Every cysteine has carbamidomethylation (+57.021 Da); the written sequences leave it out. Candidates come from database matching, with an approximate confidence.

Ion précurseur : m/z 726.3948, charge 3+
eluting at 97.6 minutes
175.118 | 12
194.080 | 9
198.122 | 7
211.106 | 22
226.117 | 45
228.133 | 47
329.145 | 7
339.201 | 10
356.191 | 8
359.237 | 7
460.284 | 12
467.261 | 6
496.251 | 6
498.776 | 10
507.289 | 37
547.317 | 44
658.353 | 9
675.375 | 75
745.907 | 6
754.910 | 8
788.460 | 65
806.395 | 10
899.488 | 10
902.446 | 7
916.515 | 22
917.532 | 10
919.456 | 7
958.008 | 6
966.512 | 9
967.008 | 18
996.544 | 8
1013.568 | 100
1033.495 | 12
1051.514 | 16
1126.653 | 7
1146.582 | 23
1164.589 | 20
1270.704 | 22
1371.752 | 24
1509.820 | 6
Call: VQQAELHTGSLPQIQSTALR - almost certain, 99%
Modifications: none; Calculated mass: 2176.1600 Da; Precursor mass error: +1.2 ppm; Explained intensity: 92%; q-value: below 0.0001; Taxon: Mus musculus; Stretches of unproven order: V1-Q2, A4-L6, G9-S10, A18-L19
Annotation: y1+ = 175.118 | y3+ = 359.237 | y4+ = 460.284 | y5+ = 547.317 | y6+ = 675.375 | y7+ = 788.460 | y8+ = 916.515 | y9+ = 1013.568 | y9++ = 507.289 | y10+ = 1126.653 | y12+ = 1270.704 | y13+ = 1371.752 | y14++ = 754.910 | b2+ = 228.133 | b3+ = 356.191 | b10+ = 1051.514 | b11+ = 1164.589 | y6-NH3+ = 658.353 | y8-NH3+ = 899.488 | y9-NH3+ = 996.544 | y9-NH3++ = 498.776 | y14-H2O++ = 745.907 | y18-H2O++ = 966.512 | y18-NH3++ = 967.008 | b2-NH3+ = 211.106 | b10-H2O+ = 1033.495 | b11-H2O+ = 1146.582 | internal PQ-CO = 198.122 | internal PQ = 226.117 | internal QAE = 329.145 | internal LPQ = 339.201 | internal PQIQ = 467.261

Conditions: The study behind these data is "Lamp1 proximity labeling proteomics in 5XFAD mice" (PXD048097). The sample was taken from Mus musculus. Conditions of this sample: treatment: proximity labeling with Lamp1 bait. Enzymatic digestion was performed using trypsin. Mass spectrometer Q Exactive, fragmentation HCD.